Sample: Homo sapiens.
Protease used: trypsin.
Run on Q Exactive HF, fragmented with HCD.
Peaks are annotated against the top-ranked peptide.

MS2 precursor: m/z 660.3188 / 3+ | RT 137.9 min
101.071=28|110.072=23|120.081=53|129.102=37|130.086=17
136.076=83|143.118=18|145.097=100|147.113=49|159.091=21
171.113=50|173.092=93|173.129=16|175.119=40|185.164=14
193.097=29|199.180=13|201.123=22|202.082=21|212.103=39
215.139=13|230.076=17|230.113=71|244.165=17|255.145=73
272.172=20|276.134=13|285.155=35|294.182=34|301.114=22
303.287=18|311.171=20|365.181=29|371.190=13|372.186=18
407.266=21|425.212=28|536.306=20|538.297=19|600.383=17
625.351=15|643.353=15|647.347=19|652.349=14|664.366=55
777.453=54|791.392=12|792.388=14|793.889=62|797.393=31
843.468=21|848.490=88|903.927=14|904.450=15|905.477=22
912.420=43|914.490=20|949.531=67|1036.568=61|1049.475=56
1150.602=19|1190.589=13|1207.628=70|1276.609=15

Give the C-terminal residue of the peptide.
R, arginine.

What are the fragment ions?
y1 175.119, y6 797.393, y7 912.420, y8 1049.475, y10 1276.609, y13²⁺ 793.889, y15²⁺ 903.927, b2 173.092, b3 230.113, b3-H2O 212.103, a2 145.097, int PNV 311.171, int PNVN 425.212, int PNVNI 538.297, Imm-H 110.072, Imm-F 120.081, Imm-Y 136.076, Imm-W 159.091

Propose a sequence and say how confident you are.
TAGYPNVNIHN[Deamidated]FTTSWR (99%)